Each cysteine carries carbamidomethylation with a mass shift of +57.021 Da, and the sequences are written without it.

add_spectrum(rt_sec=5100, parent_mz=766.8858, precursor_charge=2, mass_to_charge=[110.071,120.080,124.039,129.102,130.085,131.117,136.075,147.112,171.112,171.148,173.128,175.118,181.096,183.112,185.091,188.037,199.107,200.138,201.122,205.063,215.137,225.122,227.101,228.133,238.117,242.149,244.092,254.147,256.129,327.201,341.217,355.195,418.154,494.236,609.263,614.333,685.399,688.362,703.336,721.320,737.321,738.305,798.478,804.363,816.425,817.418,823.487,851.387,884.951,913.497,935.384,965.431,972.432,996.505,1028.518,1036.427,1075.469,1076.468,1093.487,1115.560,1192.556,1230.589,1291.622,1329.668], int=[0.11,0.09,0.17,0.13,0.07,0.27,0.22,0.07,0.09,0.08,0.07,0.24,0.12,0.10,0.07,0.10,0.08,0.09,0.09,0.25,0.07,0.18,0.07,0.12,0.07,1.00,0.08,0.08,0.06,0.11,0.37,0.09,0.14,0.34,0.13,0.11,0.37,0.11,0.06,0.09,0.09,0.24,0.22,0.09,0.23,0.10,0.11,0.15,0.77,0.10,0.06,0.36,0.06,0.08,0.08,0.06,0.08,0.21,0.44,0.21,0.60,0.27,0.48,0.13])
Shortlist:
* LQVVQNIEDSTMR (near certain)
Modifications: none | Molecular formula: C63H109N19O23S | Mass error: -6.1 ppm | Matched intensity: 45% | Cleavages seen: 9 of 12 | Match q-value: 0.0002 | Stretches of unproven order: L1-Q2, S10-M12
Marked peaks:
m/z 175.12: y1
m/z 494.24: y4
m/z 609.26: y5
m/z 738.31: y6
m/z 851.39: y7
m/z 965.43: y8
m/z 1093.49: y9
m/z 1192.56: y10
m/z 1291.62: y11
m/z 242.15: b2
m/z 341.22: b3
m/z 1075.47: y9-H2O
m/z 1076.47: y9-NH3
m/z 225.12: b2-NH3
m/z 200.14: internal-QV-CO
m/z 228.13: internal-QV
m/z 327.20: internal-QVV

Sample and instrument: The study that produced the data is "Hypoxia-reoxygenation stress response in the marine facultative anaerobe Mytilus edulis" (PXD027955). The sample originates from Mytilus edulis. The sample: material: digestive gland mitochondria; extract: phosphoprotein enrichment; treatment: hypoxia-reoxygenation (10 min anoxia, 15 min reoxygenation). The proteins had been digested by trypsin. MS instrument: Q Exactive.